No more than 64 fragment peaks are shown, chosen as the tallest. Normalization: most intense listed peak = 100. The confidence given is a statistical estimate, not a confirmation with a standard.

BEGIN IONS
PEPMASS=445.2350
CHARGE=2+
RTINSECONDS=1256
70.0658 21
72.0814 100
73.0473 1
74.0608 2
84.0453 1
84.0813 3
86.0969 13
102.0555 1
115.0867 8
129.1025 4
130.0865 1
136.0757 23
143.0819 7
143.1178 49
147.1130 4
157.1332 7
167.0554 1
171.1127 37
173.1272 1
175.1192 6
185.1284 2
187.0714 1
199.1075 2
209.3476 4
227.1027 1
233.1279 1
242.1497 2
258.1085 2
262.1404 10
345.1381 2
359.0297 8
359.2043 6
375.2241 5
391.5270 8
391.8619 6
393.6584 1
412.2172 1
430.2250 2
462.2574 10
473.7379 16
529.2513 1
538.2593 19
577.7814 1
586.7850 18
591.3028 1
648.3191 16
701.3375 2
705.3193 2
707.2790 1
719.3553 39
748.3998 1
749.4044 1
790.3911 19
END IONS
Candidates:
1. VAAGESLDK (firm)
Modified residues: none; Chemical formula: C37H64N10O15; Mass error: +0.2 ppm; Cleavages seen: 8 of 8; Protein match: Protein translocase subunit SecA (secA, A0A8I1B1M5); Observed mass: 888.455 Da
Peak labels: 72.08 = immonium V, 143.12 = a_2, 719.36 = y_7, 171.11 = b_2, 790.39 = y_8, 648.32 = y_6, 86.10 = immonium L/I, 462.26 = y_4, 262.14 = y_2, 115.09 = internal-AA-CO, 143.08 = internal-AA, 375.22 = y_3, 129.10 = y_1-H2O, 147.11 = y_1, 84.08 = immonium K-NH3, 258.11 = internal-AGE, 242.15 = b_3, 345.14 = internal-AGES, 701.34 = y_7-H2O, 130.09 = y_1-NH3, 84.05 = immonium E-H2O, 102.06 = immonium E, 591.30 = y_5, 187.07 = internal-GE

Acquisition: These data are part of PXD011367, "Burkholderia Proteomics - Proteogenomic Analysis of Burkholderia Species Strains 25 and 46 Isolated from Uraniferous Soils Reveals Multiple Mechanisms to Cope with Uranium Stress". The sample was obtained from Burkholderia sp. H5.7(2011). Sample conditions: strain: SRS-46; genome: SAMN08567954; material: cells; treatment: untreated (no uranium); dose: 0 µM uranium; time: 1 day; medium: 4 M medium with 0.04% yeast extract. Digested with trypsin. Spectra were acquired on Q Exactive.